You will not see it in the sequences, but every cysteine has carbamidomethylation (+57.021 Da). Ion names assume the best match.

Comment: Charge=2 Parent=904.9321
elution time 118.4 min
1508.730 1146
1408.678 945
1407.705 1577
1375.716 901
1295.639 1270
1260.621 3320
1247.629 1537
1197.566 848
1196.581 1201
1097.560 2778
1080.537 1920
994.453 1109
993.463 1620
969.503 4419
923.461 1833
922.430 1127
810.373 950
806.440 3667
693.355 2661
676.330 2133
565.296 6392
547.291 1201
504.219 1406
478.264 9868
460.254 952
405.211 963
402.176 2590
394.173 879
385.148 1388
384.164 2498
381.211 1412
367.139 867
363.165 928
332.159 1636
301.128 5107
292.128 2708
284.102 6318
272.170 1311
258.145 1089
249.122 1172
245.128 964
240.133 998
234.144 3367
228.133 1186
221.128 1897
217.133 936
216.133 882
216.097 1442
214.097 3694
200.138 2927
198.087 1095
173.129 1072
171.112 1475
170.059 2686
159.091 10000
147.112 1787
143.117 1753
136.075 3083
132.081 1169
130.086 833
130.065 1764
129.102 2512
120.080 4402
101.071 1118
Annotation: imm. Q at 101.071 | imm. F at 120.080 | y1-H2O at 129.102 | y1-NH3 at 130.086 | imm. Y at 136.075 | y1 at 147.112 | imm. W at 159.091 | int NT-H2O at 198.087 | int NT at 216.097 | y2-H2O at 216.133 | int PF-CO at 217.133 | int TF-CO at 221.128 | y2 at 234.144 | int PF at 245.128 | int TF at 249.122 | b2-NH3 at 284.102 | int YQ at 292.128 | b2 at 301.128 | int SPF at 332.159 | int NTF at 363.165 | y3 at 381.211 | b3-H2O at 384.164 | b3-NH3 at 385.148 | b3 at 402.176 | int QYL at 405.211 | y4-H2O at 460.254 | y4 at 478.264 | y5-H2O at 547.291 | y5 at 565.296 | y6-NH3 at 676.330 | y6 at 693.355 | y7 at 806.440 | y8 at 969.503 | y9-NH3 at 1080.537 | y9 at 1097.560 | y10 at 1260.621 | y12 at 1508.730
Candidate: WNTFYQYLQSPFSK [secure]
Modifications: none
Formula: C88H117N19O23
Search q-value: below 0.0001
Taxon: Homo sapiens
Measured neutral mass: 1807.850 Da
Order not fixed by the main ion series: W1-N2

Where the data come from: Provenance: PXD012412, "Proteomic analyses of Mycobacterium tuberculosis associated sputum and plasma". Species in the dataset: Mycobacterium tuberculosis and Homo sapiens. Conditions of this sample: extract: FASP tryptic digest. Digest: trypsin. Fragmentation was carried out by HCD, with Q Exactive as the instrument.